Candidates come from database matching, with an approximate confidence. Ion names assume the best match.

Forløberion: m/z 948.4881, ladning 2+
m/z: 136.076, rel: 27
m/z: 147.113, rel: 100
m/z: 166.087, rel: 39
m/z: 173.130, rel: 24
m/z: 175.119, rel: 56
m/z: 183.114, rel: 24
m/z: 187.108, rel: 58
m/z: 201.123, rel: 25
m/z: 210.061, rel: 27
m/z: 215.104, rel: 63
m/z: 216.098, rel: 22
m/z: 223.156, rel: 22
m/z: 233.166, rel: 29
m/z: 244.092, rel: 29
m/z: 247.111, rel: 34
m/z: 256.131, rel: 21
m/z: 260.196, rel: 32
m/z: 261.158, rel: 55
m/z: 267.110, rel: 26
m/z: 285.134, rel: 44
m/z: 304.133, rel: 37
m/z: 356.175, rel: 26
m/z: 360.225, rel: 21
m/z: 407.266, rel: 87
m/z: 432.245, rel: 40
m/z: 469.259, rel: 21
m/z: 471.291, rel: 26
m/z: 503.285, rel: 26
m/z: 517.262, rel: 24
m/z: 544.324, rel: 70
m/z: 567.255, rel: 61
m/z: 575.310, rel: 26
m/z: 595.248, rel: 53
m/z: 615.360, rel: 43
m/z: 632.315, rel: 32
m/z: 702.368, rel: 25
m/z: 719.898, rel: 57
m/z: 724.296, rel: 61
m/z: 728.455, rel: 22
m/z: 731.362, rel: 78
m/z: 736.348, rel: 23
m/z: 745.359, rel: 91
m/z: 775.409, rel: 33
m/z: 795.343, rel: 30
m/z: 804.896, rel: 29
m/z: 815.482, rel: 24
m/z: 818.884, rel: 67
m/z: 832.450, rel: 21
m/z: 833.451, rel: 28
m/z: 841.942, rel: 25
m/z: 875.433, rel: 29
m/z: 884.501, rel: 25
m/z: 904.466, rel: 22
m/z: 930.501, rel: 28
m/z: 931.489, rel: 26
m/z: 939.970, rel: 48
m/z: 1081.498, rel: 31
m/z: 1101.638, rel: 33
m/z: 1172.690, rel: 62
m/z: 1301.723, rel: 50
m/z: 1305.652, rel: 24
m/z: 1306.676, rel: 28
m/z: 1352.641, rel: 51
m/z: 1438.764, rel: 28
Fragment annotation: 147.113 (y1), 173.130 (int. SI-28), 183.114 (int. SI-18), 187.108 (a2), 201.123 (int. SI), 215.104 (b2), 216.098 (int. DQ-28), 233.166 (int. FL-28), 244.092 (int. DQ), 260.196 (y2), 261.158 (int. FL), 267.110 (int. HE), 285.134 (int. HF), 356.175 (int. AHF), 407.266 (y3), 469.259 (int. IAHF), 544.324 (y4), 567.255 (a5), 595.248 (b5), 615.360 (y5), 719.898 (y12^2), 724.296 (b6), 728.455 (y6), 736.348 (b13-18^2), 745.359 (b13^2), 775.409 (y13-17^2), 815.482 (y7), 818.884 (b14^2), 875.433 (b15^2), 939.970 (p-17^2), 1081.498 (b9), 1101.638 (y9), 1172.690 (y10), 1301.723 (y11), 1352.641 (b12), 1438.764 (y12)
Leading candidate: DVDQHEATK[Carbamidomethyl]SIAHFLK (75%)
Precursor neutral mass: 1894.962 Da

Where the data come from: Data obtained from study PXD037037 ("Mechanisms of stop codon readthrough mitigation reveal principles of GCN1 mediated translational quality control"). Organisms in this study: Caenorhabditis elegans and Homo sapiens. The digest was prepared with trypsin. Precursors were fragmented using HCD; instrument: Q Exactive HF.